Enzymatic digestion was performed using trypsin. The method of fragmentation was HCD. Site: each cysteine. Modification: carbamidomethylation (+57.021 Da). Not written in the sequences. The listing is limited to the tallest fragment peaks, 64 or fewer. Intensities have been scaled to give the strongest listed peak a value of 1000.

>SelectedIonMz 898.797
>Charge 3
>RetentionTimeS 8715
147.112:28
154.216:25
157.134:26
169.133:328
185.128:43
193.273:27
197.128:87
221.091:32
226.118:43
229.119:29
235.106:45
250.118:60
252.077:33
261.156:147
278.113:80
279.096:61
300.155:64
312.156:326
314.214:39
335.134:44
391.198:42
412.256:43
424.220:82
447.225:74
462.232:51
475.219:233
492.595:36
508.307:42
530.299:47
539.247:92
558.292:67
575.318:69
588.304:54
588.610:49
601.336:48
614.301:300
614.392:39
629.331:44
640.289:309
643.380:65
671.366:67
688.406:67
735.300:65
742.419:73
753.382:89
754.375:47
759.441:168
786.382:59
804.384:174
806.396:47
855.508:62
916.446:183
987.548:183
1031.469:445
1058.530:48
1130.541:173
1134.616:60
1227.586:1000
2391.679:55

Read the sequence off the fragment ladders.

From precursor m/z 898.797 and charge 3+, the neutral mass comes to 2693.369 Da.

y ions in order from the C-terminus, measured from water plus a proton (19.018):
y1 147.112: +128.094 = K
y2 261.156: +114.044 = N
y3 424.220: +163.064 = Y
y4 539.247: +115.027 = D
y5 640.289: +101.042 = T
y6 753.382: +113.093 = L/I
y7 916.446: +163.064 = Y
y8 1031.469: +115.023 = D
y9 1130.541: +99.072 = V
y10 1227.586: +97.045 = P
From: last y ion; to: whole peptide (MH+); difference: 1466.79 = residues left unassigned

b series | from N-terminus | start H+ (1.007):
b2 185.128: +184.121 = possibly A + L/I (order not shown)
b4 462.232: +277.104 = possibly N + Y (order not shown)
b5 575.318: +113.086 = L/I
b6 688.406: +113.088 = L/I
b7 759.441: +71.035 = A
b9 987.548: +228.107 = possibly D + L/I, or E + V, or M + P (order not shown)
b10 1134.616: +147.068 = F

The complement of y 1227.586 lies 333.18 from b 1134.616: residues left unassigned

From these steps alone: [gap 184.121][gap 277.104]LLA[gap 228.107]F[gap 333.18]PVDYLTDYNK. Read L as L or I.

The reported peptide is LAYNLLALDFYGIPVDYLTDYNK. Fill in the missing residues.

184.121 = LA (calculated 184.121)
277.104 = YN (calculated 277.106)
228.107 = LD (calculated 228.111)
333.18 = YGI (calculated 333.169)
The peptide's calculated mass is 2693.363 Da.

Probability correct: 0.99
Peak labels: y1+ at 147.112; a2+ at 157.134; int PV-CO at 169.133; b2+ at 185.128; int PV at 197.128; int YG at 221.091; int LD at 229.119; int AY at 235.106; int YN-CO at 250.118; y2+ at 261.156; int YN at 278.113; int DY at 279.096; int ALD at 300.155; int PVD at 312.156; int YNL at 391.198; int NLLA at 412.256; y3+ at 424.220; int ALDF at 447.225; b4+ at 462.232; int PVDY at 475.219; y4+ at 539.247; b5-NH3+ at 558.292; b5+ at 575.318; int PVDYL at 588.304; y10++ at 614.301; y5+ at 640.289; b6-NH3+ at 671.366; b6+ at 688.406; b7-NH3+ at 742.419; y6+ at 753.382; b7+ at 759.441; b8-NH3+ at 855.508; y7+ at 916.446; b9+ at 987.548; y8+ at 1031.469; y9+ at 1130.541; b10+ at 1134.616; y10+ at 1227.586